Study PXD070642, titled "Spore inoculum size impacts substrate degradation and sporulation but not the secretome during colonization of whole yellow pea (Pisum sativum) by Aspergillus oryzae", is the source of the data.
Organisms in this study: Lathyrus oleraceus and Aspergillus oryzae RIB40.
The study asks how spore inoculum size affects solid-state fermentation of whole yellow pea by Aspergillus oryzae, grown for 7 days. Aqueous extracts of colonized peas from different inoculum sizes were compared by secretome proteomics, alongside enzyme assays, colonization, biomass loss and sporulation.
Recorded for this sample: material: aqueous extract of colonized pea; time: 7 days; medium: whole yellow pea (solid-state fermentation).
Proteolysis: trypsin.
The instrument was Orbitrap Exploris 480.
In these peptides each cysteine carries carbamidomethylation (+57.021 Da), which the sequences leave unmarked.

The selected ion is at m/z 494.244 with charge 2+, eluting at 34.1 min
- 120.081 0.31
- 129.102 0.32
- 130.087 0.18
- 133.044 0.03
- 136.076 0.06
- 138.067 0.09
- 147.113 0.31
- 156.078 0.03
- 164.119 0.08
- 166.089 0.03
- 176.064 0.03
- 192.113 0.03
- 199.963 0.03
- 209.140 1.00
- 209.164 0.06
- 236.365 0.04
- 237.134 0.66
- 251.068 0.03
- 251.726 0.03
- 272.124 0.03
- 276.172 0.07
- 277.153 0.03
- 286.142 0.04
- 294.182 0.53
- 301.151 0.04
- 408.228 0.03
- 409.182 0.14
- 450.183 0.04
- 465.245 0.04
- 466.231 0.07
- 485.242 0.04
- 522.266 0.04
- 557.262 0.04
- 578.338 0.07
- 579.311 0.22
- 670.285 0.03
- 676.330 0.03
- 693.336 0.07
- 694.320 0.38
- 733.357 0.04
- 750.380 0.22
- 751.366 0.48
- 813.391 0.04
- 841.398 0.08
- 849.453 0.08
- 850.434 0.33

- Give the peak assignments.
  147.11 [y(1) +K], 294.18 [y(2) +F], 466.23 [y(4) +GN[Deamidated]], 579.31 [y(5) +L], 751.37 [y(7) +GD], 850.43 [y(8) +V], 237.13 [b(2) +HV], 409.18 [b(4) +GD], 522.27 [b(5) +L], 694.32 [b(7) +GN[Deamidated]], 841.40 [b(8) +F], 129.10 [y(1)-18], 130.09 [y(1)-17], 276.17 [y(2)-18], 277.15 [y(2)-17], 676.33 [y(6)-18], 733.36 [y(7)-18], 209.14 [a(2)], 813.39 [a(8)], 485.24 [precursor-18^2+], 272.12 [VGD internal], 286.14 [GDL internal], 120.08 [imm. F]

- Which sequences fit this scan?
  - HVGDLGN[Deamidated]FK (90%)

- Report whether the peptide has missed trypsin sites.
  Zero.

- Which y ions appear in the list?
  y1, y2, y4, y5, y7 and y8.